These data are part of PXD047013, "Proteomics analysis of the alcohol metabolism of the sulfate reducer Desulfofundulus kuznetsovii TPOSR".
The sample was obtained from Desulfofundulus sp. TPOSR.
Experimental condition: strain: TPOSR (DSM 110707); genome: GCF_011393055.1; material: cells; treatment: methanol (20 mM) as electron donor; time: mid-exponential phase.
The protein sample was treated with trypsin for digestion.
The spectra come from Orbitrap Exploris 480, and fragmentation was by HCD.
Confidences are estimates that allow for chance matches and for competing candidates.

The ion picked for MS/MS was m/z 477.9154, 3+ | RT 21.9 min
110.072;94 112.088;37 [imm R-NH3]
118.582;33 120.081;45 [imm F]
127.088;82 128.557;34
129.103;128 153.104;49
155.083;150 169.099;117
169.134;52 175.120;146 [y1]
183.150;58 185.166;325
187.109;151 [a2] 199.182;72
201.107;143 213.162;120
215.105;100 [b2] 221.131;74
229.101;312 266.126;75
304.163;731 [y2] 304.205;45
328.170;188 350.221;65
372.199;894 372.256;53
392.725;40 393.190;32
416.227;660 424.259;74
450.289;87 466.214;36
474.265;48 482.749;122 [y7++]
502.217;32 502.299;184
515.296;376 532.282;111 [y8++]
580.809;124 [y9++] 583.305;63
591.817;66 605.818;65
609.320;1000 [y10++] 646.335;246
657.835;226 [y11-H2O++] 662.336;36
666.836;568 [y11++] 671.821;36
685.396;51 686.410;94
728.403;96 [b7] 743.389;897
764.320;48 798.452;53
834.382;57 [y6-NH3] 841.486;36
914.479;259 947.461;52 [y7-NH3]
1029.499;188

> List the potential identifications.
VDGPVIFREDER
Probability correct: 99%

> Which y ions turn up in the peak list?
y1, y2, y7, y8, y9, y10 and y11.